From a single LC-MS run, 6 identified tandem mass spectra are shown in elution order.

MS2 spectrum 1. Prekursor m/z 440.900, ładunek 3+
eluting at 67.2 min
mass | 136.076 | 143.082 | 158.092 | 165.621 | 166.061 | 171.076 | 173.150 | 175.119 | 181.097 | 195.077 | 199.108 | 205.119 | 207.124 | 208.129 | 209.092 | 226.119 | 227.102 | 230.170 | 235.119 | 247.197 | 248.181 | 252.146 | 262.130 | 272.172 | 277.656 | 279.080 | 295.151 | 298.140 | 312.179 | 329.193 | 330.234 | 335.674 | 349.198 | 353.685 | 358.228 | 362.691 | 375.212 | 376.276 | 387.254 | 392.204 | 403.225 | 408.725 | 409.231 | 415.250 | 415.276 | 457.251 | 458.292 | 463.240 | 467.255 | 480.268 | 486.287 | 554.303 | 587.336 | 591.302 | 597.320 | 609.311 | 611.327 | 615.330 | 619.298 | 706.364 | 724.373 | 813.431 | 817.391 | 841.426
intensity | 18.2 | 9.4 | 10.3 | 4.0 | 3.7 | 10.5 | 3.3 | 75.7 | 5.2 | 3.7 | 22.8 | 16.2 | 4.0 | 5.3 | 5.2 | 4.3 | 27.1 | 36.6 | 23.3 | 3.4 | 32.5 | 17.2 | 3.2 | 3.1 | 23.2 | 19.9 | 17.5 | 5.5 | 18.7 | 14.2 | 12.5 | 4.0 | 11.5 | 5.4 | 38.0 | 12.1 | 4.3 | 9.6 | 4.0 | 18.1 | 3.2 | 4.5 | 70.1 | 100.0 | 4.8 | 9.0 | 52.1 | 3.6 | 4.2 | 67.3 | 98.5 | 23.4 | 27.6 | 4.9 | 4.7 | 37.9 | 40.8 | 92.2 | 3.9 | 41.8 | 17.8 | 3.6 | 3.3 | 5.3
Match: [+229.1629]-QGAEPEAPHR
Confidence in the match: 99%
From protein: Protein Shroom2 (SHROOM2, Q13796); Neutral mass: 1319.678 Da; Stretches of unproven order: none
Ion assignments:
- y1-NH3, 158.092
- y1, 175.119
- int. EP-CO, 199.108
- y3++, 205.119
- int. PH-CO, 207.124
- int. EP-H2O, 209.092
- int. EP, 227.102
- tag ion, 230.170
- int. PH, 235.119
- y2-NH3, 295.151
- int. AEP, 298.140
- y2, 312.179
- a1, 330.234
- y6++, 353.685
- b1, 358.228
- a2, 387.254
- y3-NH3, 392.204
- y3, 409.231
- b2, 415.250
- a3, 458.292
- y4-NH3, 463.240
- y4, 480.268
- b3, 486.287
- a4, 587.336
- y5-H2O, 591.302
- b4-H2O, 597.320
- y5, 609.311
- b4, 615.330
- y6, 706.364
- a6, 813.431
- y7-H2O, 817.391
- b6, 841.426

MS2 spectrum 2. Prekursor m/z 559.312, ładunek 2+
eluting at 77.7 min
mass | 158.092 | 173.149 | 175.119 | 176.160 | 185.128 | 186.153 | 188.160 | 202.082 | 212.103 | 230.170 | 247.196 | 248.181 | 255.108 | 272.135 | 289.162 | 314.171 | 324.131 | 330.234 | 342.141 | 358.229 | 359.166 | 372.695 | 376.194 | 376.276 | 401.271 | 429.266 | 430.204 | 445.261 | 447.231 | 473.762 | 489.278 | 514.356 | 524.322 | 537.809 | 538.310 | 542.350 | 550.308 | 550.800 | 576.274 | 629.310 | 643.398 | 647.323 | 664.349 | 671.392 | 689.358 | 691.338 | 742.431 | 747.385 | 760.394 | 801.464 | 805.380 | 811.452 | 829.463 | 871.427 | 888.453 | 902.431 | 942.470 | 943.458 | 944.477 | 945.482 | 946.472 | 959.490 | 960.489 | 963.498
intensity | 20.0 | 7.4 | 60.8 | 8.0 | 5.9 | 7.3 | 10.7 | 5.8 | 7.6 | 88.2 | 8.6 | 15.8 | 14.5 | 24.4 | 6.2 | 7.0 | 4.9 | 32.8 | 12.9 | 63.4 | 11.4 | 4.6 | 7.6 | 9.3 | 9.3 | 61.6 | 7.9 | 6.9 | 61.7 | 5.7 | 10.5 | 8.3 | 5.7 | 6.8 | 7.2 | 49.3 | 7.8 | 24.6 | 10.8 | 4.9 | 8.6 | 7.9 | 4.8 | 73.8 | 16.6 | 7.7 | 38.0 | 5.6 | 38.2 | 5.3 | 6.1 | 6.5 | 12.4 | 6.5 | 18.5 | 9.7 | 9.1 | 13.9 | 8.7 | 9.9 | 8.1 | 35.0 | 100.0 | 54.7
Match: [+229.1629]-QALEASNR
Confidence in the match: 99%
From protein: Desmoplakin (DSP, P15924); Neutral mass: 1116.609 Da; Stretches of unproven order: none
Ion assignments:
- y1-NH3, 158.092
- y1, 175.119
- int. AL, 185.128
- int. SN, 202.082
- tag ion, 230.170
- y2-NH3, 272.135
- y2, 289.162
- int. ALE, 314.171
- a1, 330.234
- b1, 358.229
- y3-NH3, 359.166
- y3, 376.194
- a2, 401.271
- b2, 429.266
- y4-NH3, 430.204
- y4, 447.231
- a3, 514.356
- b3, 542.350
- prec-H2O++, 550.308
- prec-NH3++, 550.800
- y5, 576.274
- a4, 643.398
- b4, 671.392
- y6, 689.358
- b5, 742.431
- y7, 760.394
- a6, 801.464
- b6-H2O, 811.452
- b6, 829.463

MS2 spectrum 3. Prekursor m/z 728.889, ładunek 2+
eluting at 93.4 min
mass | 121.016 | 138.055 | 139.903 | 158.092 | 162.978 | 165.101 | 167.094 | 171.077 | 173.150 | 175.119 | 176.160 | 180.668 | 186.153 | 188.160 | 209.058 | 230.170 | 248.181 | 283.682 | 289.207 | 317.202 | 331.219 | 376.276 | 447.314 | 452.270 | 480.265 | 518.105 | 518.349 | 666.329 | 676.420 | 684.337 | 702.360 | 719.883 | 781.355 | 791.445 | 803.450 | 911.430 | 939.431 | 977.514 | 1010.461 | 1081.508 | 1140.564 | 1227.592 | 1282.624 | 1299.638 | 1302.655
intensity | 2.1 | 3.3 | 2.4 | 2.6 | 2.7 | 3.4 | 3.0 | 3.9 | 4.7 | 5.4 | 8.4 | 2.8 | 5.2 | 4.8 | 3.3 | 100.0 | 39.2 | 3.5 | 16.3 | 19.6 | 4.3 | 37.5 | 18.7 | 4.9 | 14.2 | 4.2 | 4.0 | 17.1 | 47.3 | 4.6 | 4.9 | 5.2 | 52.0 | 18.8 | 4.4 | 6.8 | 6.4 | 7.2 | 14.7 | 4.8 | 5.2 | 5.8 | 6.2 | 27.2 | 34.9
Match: [+229.1629]-SYGEDGTAAK[+229.1629]
Confidence in the match: 99%
From protein: Midasin (MDN1, Q9NU22); Neutral mass: 1455.763 Da; Stretches of unproven order: G3-E4, G6-T7
Ion assignments:
- tag ion, 230.170
- a1, 289.207
- b1, 317.202
- y1, 376.276
- y2, 447.314
- a2, 452.270
- b2, 480.265
- y3, 518.349
- b4, 666.329
- y5, 676.420
- prec-H2O++, 719.883
- b5, 781.355
- y6, 791.445
- a7, 911.430
- b7, 939.431
- y8, 977.514
- b8, 1010.461
- b9, 1081.508
- y9, 1140.564

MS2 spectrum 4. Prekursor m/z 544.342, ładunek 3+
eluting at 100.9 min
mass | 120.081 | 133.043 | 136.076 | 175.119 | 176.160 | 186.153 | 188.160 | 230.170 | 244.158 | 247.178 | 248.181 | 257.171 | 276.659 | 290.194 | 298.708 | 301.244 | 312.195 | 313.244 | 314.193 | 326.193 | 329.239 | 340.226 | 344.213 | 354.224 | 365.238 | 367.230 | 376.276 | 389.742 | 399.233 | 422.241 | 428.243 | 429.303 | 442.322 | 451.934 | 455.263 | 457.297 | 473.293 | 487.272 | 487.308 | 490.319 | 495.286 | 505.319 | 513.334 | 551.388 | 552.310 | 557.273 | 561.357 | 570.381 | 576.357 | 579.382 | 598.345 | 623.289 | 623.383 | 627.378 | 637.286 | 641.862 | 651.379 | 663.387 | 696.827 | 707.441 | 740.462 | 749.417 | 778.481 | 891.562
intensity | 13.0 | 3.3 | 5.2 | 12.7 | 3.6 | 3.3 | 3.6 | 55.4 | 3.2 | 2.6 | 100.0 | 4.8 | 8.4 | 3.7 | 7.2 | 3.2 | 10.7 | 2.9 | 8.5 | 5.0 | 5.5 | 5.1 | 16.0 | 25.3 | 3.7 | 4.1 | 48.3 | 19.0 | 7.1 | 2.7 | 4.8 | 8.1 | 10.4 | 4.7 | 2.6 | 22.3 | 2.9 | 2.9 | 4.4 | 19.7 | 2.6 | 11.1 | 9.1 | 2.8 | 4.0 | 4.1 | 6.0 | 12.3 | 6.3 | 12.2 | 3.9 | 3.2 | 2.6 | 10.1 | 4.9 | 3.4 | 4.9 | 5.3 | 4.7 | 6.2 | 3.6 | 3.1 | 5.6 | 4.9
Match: [+229.1629]-VLHQALLHNK[+229.1629]
Confidence in the match: 99%
From protein: ATP-binding cassette sub-family C member 3 (ABCC3, O15438); Neutral mass: 1630.004 Da; Stretches of unproven order: none
Ion assignments:
- tag ion, 230.170
- b3++, 290.194
- a1, 301.244
- y3++, 314.193
- b1, 329.239
- b4++, 354.224
- y1, 376.276
- b5++, 389.742
- b2, 442.322
- y2-NH3, 473.293
- y2, 490.319
- a3, 551.388
- b3, 579.382
- y3, 627.378
- b4, 707.441
- y4, 740.462
- b5, 778.481
- b6, 891.562

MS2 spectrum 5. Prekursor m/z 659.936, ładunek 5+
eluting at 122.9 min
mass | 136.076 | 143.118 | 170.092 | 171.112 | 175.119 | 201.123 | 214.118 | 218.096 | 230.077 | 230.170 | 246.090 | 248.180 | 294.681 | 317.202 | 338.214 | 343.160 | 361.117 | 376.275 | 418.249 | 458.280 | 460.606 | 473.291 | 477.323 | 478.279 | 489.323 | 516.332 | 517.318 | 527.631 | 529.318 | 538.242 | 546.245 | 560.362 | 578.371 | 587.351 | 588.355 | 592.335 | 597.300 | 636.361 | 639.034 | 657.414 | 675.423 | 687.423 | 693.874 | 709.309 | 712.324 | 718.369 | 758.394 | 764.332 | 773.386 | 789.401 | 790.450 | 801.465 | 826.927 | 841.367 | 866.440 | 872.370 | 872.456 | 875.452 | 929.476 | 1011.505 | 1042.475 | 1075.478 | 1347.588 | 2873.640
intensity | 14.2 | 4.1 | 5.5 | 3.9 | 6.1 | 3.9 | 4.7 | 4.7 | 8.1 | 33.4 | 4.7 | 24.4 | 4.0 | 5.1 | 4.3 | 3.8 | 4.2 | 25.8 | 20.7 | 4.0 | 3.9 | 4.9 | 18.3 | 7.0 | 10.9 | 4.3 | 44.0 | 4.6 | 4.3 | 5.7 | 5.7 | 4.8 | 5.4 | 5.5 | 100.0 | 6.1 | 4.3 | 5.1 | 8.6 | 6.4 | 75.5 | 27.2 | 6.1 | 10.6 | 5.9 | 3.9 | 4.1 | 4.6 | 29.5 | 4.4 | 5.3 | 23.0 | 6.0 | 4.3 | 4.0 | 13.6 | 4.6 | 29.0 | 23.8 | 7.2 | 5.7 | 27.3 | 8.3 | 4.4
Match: [+229.1629]-STVAVNMNDLGSQPHEDREPVDPTTK[+229.1629]
Confidence in the match: 99%
From protein: Inositol 1,4,5-trisphosphate-gated calcium channel ITPR3 (ITPR3, Q14573); Neutral mass: 3294.644 Da; Stretches of unproven order: M7-L10, G11-Q13, R18-V21
Ion assignments:
- int. VA-CO, 143.118
- int. VA, 171.112
- int. TV, 201.123
- int. VN, 214.118
- int. NM-CO, 218.096
- int. ND, 230.077
- tag ion, 230.170
- int. NM, 246.090
- b1, 317.202
- y4++, 338.214
- int. NDL, 343.160
- int. MND, 361.117
- y1, 376.275
- b2, 418.249
- y2, 477.323
- a3, 489.323
- b3, 517.318
- y3-H2O, 560.362
- y3, 578.371
- b4, 588.355
- y9++, 636.361
- y4-H2O, 657.414
- y4, 675.423
- b5, 687.423
- y10++, 693.874
- y11++, 758.394
- int. PHEDRE, 764.332
- y5, 790.450
- b6, 801.465
- y12++, 826.927
- y13-H2O++, 866.440
- y13++, 875.452
- y16++, 1011.505

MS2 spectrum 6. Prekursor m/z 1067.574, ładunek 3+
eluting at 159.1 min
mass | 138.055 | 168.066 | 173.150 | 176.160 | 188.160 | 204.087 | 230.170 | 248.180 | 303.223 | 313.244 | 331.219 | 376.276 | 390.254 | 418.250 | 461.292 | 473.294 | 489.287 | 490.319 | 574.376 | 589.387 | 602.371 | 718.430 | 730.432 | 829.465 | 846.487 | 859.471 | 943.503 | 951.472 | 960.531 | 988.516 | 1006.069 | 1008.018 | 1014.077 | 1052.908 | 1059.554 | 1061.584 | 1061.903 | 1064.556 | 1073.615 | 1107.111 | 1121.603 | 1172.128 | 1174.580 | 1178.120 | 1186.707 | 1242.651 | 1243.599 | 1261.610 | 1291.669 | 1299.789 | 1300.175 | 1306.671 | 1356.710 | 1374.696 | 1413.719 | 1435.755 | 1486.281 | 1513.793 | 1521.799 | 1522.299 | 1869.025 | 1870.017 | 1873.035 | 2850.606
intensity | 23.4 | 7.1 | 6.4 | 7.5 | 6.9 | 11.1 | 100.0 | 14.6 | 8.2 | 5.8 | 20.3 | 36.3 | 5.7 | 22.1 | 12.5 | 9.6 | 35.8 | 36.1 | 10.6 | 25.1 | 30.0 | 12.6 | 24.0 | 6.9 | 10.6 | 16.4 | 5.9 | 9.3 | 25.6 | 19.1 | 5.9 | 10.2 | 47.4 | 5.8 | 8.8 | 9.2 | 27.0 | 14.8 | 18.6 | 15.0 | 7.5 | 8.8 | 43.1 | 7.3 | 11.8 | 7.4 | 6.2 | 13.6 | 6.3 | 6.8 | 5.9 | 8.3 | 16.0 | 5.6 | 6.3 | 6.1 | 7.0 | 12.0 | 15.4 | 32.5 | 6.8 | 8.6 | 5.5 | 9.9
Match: [+229.1629]-TSALQEEADSIQRNELLLNQEVNK[+229.1629]
Confidence in the match: 99%
From protein: Nesprin-2 (SYNE2, Q8WXH0); Neutral mass: 3199.700 Da; Stretches of unproven order: Q12-E15
Ion assignments:
- tag ion, 230.170
- a1, 303.223
- b1, 331.219
- y1, 376.276
- a2, 390.254
- b2, 418.250
- a3, 461.292
- y2-NH3, 473.294
- b3, 489.287
- y2, 490.319
- a4, 574.376
- y3, 589.387
- b4, 602.371
- y4, 718.430
- b5, 730.432
- y5-NH3, 829.465
- y5, 846.487
- b6, 859.471
- y6-NH3, 943.503
- b15++, 951.472
- y6, 960.531
- b7, 988.516
- b16++, 1008.018
- y15++, 1014.077
- b8, 1059.554
- prec-H2O+++, 1061.584
- prec-NH3+++, 1061.903
- b17++, 1064.556
- y7, 1073.615
- y17++, 1107.111
- b9, 1174.580
- b19++, 1178.120
- y8, 1186.707
- b10-H2O, 1243.599
- b10, 1261.610
- y20-NH3++, 1291.669
- y9, 1299.789
- y20++, 1300.175
- b21++, 1306.671
- y21++, 1356.710
- b11, 1374.696
- y23++, 1435.755

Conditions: Sample species: Homo sapiens. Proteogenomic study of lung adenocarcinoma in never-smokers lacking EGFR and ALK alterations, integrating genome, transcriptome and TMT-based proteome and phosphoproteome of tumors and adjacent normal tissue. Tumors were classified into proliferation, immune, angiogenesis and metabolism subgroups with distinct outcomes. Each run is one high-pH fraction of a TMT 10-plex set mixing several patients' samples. Recorded for this sample: material: lung tissue; clinical group: never-smoker lung adenocarcinoma without EGFR or ALK alteration; extract: tryptic peptides, high-pH reversed-phase fraction, global proteome; fraction: 1. Digestion of the proteins employed trypsin. Peptides were fragmented with HCD and the spectra were recorded on Q Exactive.